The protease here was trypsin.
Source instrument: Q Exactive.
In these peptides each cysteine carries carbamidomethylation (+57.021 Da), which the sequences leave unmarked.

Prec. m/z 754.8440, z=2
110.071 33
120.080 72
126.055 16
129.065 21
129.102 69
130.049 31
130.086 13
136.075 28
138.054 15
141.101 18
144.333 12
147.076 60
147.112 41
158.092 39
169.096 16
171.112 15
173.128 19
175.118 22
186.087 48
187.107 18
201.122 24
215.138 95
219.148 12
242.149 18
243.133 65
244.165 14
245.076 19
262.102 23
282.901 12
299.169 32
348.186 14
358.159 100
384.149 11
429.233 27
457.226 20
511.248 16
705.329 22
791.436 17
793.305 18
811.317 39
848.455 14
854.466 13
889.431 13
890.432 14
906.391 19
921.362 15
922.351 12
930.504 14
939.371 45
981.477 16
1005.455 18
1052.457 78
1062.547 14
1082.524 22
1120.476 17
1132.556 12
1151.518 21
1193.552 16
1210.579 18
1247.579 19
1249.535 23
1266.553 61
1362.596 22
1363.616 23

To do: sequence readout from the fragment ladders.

The precursor is at m/z 754.8440, its charge is 2+, and its neutral mass is 1507.673 Da.

In the y series, reading runs from the C-terminus and begins at water plus a proton (19.018):
y1 147.076: +128.058 = Q
y2 262.102: +115.026 = D
y ion 811.317: +549.215 = an unassigned stretch
y ion 939.371: +128.054 = Q
y ion 1052.457: +113.086 = L/I
y ion 1151.518: +99.061 = V
y ion 1266.553: +115.035 = D
Whole peptide (MH+) minus the last y ion: 242.13 = a gap that fits E + L/I, or K + N (order open)

b-ion series, N-terminus onward, starting at 1.007 (a proton):
b2 243.133: +242.126 = a gap that fits E + L/I, or K + N (order open)
b3 358.159: +115.026 = D
b4 457.226: +99.067 = V
b ion 854.466: +397.240 = an unassigned stretch
b ion 1132.556: +278.090 = a gap that fits D + Y, or F + M, or M + M(+15.99) (order open)
b ion 1247.579: +115.023 = D
b ion 1362.596: +115.017 = D
From the end of the b ladder to the whole peptide (MH+, less water): 128.07 = Q

The complement of y 811.317 lies 156.09 from b 854.466: R

So far the sequence reads [242.126 Da]DVLQR[278.090 Da]DDQ, with masses in place of the unread parts. I and L are not distinguished.

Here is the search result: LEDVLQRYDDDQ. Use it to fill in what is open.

The gap of 242.126 is LE, calculated 242.127.
The gap of 278.090 is YD, calculated 278.090.
Calculated mass 1507.679 Da; observed 1507.673 Da.

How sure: 0.99
Fragment assignments:
358.159	b(3)
215.138	a(2)
1052.457	y(8)
243.133	b(2)
1266.553	y(10)
147.076	y(1)
939.371	y(7)
811.317	y(6)
130.049	y(1)-17
136.075	imm(Y)
429.233	a(4)
262.102	y(2)
1249.535	y(10)-17
1362.596	b(11)
1151.518	y(9)
129.065	y(1)-18
457.226	b(4)
245.076	y(2)-17
1247.579	b(10)
793.305	y(6)-18
242.149	int. LQ
921.362	y(7)-18
854.466	b(7)
1132.556	b(9)
922.351	y(7)-17
Likely co-fragmented peptide: NAIQTEVELYNSK [z=2] - y(1) 147.112, b(2) 186.087, b(3) 299.169, y(3) 348.186, y(4) 511.248, y(8) 981.477, y(9) 1082.524, y(10) 1210.579